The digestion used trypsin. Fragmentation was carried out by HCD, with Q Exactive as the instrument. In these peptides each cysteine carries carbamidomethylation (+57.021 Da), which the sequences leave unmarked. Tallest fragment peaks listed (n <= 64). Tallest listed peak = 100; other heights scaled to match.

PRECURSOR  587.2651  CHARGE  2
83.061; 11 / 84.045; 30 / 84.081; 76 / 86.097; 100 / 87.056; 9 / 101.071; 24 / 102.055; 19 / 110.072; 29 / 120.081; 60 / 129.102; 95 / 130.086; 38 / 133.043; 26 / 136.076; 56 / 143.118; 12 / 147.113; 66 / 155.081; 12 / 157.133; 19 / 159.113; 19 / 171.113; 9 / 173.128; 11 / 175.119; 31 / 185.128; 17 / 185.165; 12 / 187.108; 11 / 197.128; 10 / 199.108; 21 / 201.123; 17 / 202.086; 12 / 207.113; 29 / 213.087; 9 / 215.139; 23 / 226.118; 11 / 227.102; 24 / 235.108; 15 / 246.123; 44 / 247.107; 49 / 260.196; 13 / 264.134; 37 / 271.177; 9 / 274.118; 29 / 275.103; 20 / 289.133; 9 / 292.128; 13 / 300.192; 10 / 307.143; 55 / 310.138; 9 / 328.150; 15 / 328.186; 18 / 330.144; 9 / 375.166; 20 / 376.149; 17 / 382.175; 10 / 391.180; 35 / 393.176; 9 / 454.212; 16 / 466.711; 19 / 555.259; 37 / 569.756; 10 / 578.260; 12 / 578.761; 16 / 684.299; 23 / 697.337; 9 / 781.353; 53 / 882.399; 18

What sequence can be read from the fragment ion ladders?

The precursor's neutral mass is 1172.516 Da, given m/z 587.2651 and charge 2+.

The y-ion series, read from the C-terminus, with a start of 19.018 (water plus a proton):
y1 147.113: +128.095 = K
y2 307.143: +160.030 = C(+57.02)
y3 454.212: +147.069 = F
y4 555.259: +101.047 = T
y5 684.299: +129.040 = E
y6 781.353: +97.054 = P
y7 882.399: +101.046 = T
MH+ minus the last y ion: 291.12 = a gap (could be Q + Y, in either order)

Beginning at a proton (1.007), read the b ions from the N-terminus:
b2 292.128: +291.121 = a gap (could be Q + Y, in either order)
b3 393.176: +101.048 = T

What the steps support is <gap 291.121>TPETFCK; they leave the rest open.

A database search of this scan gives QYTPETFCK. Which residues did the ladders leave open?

QY accounts for the 291.121 gap (calc. 291.122).
The peptide's calculated mass is 1172.517 Da.

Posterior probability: 0.99
Interpreted peaks:
| m/z | ion |
|---|---|
| 84.045 | imm. E-H2O |
| 84.081 | imm. K-NH3 |
| 101.071 | a1 |
| 102.055 | imm. E |
| 120.081 | imm. F |
| 129.102 | y1-H2O |
| 130.086 | y1-NH3 |
| 133.043 | imm. C(cam) |
| 136.076 | imm. Y |
| 147.113 | y1 |
| 171.113 | internal TP-CO |
| 199.108 | internal TP |
| 227.102 | internal PE |
| 264.134 | a2 |
| 274.118 | b2-H2O |
| 275.103 | b2-NH3 |
| 289.133 | y2-H2O |
| 292.128 | b2 |
| 307.143 | y2 |
| 310.138 | internal TPE-H2O |
| 328.150 | internal TPE |
| 375.166 | b3-H2O |
| 376.149 | b3-NH3 |
| 382.175 | y6-H2O^2 |
| 391.180 | y6^2 |
| 393.176 | b3 |
| 454.212 | y3 |
| 555.259 | y4 |
| 578.260 | p-H2O^2 |
| 578.761 | p-H2O^2 iso1 |
| 684.299 | y5 |
| 781.353 | y6 |
| 882.399 | y7 |